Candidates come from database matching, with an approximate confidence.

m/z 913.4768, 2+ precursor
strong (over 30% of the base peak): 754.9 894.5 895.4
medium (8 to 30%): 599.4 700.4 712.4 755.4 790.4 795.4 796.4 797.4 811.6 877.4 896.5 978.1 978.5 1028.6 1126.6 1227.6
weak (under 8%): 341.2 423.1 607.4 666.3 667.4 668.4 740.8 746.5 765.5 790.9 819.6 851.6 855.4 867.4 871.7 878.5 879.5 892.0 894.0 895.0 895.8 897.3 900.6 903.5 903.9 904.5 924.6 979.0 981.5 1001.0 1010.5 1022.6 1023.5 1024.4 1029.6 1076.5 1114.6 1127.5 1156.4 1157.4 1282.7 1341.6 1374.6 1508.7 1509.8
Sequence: VFAPEGVSDLVLNFYR [secure]
Modified residues: none | Calculated monoisotopic mass: 1824.9410 Da | Mass error: -1.1 ppm | Explained intensity: 29% | Cleavages seen: 9 of 15 | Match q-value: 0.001 | Order taken from the database: V1-F2, P4-E5, G6-V7, S8-D9, F14-R16
Fragment annotation:
599.4	y4+
700.4	b7+
712.4	y5+
754.9	y13++
790.4	y14++
811.6	y6+
904.5	p-H2O++
924.6	y7+
1022.6	y8-NH3+
1114.6	b11+
1126.6	y9+
1127.5	y9+ isotope
1227.6	b12+
1282.7	y11+
1341.6	b13+
1508.7	y13+
1509.8	y13+ isotope

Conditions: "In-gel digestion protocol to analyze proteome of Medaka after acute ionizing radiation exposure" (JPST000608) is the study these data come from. Proteolytic enzyme: trypsin. The fragment scans are low resolution (about ±0.5 m/z).